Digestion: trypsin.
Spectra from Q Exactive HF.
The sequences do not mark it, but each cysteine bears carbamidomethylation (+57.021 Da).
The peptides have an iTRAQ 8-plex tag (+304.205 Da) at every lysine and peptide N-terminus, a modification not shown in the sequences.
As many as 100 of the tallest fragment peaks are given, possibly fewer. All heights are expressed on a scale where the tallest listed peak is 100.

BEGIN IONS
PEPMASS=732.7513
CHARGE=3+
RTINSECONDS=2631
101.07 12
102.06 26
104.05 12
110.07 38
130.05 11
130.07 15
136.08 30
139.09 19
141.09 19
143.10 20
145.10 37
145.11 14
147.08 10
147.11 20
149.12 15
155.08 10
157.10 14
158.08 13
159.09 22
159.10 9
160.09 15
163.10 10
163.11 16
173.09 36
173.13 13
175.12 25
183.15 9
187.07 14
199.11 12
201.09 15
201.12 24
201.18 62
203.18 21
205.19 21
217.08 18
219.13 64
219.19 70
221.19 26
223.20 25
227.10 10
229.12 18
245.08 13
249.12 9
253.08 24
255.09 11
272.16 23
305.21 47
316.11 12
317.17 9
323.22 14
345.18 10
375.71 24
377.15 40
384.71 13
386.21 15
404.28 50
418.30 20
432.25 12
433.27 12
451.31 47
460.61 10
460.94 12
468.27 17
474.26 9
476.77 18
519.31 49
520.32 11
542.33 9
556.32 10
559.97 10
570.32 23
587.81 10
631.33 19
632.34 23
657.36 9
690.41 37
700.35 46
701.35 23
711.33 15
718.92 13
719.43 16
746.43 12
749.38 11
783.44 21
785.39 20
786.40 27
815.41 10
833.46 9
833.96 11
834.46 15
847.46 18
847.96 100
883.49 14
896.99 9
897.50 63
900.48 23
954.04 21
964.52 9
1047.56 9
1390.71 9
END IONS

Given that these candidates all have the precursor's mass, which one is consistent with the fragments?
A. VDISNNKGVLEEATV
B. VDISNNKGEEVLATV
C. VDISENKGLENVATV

Which one? B, VDISNNKGEEVLATV.

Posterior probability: 99%
Peak annotations: b10(2+) = 847.96, y2 = 219.13, b11(2+) = 897.50, b1 = 404.28, b2 = 519.31, b7(2+) = 690.41, imm E = 102.06, y2-H2O = 201.12, y3-H2O = 272.16, b9(2+) = 783.44, b12(2+) = 954.04, b4 = 719.43, b8(2+) = 718.92, internal GEE = 316.11, y14(2+) = 896.99, b5 = 833.46